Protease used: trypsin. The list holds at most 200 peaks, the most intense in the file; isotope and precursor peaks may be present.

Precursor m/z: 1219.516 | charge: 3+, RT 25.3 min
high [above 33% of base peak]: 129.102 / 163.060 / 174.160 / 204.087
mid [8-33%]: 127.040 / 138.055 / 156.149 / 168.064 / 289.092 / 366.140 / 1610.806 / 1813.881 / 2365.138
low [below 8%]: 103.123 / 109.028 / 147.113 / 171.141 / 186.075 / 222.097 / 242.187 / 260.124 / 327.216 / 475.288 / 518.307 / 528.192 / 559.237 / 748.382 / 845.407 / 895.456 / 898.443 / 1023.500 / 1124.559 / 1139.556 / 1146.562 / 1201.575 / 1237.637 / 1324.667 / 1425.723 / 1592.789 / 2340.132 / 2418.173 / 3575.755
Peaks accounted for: 129.102 [y_1-H2O+], 138.055 [HexNAc fragment], 147.113 [y_1+], 168.064 [HexNAc-2H2O], 186.075 [HexNAc-H2O], 204.087 [HexNAc], 260.124 [int ATS], 366.140 [HexHexNAc], 475.288 [y_4+], 528.192 [Hex2HexNAc], 748.382 [y_7+], 845.407 [b_8-H2O+], 895.456 [y_8+], 1023.500 [y_9+], 1124.559 [y_10+], 1237.637 [y_11+], 1324.667 [y_12+], 1425.723 [y_13+], 1610.806 [Y0+], 1813.881 [Y1+]
Putative peptide: NATSLTQFSADSLQK carrying about 2044 Da of N-glycan of unsettled composition, taking the precursor as the M+2 isotope peak [90%]
Observed mass: 3655.526 Da